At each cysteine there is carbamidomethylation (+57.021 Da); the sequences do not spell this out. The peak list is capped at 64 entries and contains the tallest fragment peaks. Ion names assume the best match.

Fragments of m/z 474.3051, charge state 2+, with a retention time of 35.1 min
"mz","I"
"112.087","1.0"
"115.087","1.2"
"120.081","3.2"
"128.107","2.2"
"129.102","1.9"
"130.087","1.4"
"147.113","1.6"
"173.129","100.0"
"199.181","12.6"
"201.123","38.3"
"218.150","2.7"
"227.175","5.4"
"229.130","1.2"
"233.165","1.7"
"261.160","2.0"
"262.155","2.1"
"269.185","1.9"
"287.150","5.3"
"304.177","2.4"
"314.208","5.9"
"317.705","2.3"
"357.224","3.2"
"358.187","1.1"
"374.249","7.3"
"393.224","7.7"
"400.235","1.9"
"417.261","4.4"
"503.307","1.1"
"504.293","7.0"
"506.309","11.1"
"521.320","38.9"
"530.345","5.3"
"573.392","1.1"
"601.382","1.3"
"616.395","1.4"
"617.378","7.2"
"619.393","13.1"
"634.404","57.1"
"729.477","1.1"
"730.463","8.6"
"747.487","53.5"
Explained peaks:
112.087: immonium R-NH3
120.081: immonium F
129.102: y1-H2O
130.087: y1-NH3
147.113: y1
173.129: a2
199.181: int. LL-CO
201.123: b2
218.150: y2
227.175: int. LL
261.160: y4²⁺
304.177: int. FR
314.208: b3
317.705: y5²⁺
357.224: y3-NH3
374.249: y3
417.261: int. LFR
503.307: y4-H2O
504.293: y4-NH3
521.320: y4
530.345: int. LLFR
617.378: y5-NH3
634.404: y5
730.463: b6
747.487: y6
Peptide: SLLLFRAK
Confidence in the match: almost certain
PTMs: none | Molecular formula: C45H78N12O10 | Precursor mass error: -0.8 ppm | Share of listed intensity explained: 87%

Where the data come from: Conditions of this sample: run type: standard. Method used for fragmentation: HCD. The peptides are synthetic standards.